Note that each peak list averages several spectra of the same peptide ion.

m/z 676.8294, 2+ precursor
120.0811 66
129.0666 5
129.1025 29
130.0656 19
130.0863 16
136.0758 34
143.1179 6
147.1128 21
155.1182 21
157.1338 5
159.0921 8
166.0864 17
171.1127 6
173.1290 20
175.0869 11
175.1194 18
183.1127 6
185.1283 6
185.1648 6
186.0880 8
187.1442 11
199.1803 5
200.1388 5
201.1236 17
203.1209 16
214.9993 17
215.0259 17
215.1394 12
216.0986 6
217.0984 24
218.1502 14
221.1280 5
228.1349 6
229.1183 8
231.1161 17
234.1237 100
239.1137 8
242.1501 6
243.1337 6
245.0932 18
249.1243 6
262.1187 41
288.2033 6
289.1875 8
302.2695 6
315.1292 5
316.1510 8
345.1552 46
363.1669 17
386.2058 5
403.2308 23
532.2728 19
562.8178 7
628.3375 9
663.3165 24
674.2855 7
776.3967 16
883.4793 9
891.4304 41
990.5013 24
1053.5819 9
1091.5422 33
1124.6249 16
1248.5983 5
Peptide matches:
1. NFTVDLMENAAK (0.99)
Modifications: none | Calculated mass: 1351.6442 Da | Matched intensity: 62% | Bond coverage: 10 of 11 | Order taken from the database: N1-F2
Labelled peaks: immonium F at 120.0811 | y1-H2O at 129.1025 | y1-NH3 at 130.0863 | y1 at 147.1128 | internal-NA at 186.0880 | y2-H2O at 200.1388 | y2-NH3 at 201.1236 | y2 at 218.1502 | internal-FT-CO at 221.1280 | internal-DL at 229.1183 | internal-FT-H2O at 231.1161 | a2 at 234.1237 | b2-NH3 at 245.0932 | internal-FT at 249.1243 | b2 at 262.1187 | y3 at 289.1875 | internal-ENA at 315.1292 | internal-TVD at 316.1510 | b3-H2O at 345.1552 | b3 at 363.1669 | y4-NH3 at 386.2058 | y4 at 403.2308 | y5 at 532.2728 | y6 at 663.3165 | y7 at 776.3967 | y8 at 891.4304 | y9 at 990.5013 | y10 at 1091.5422

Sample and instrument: Sample origin: Escherichia coli. The experiment used HCD for fragmentation.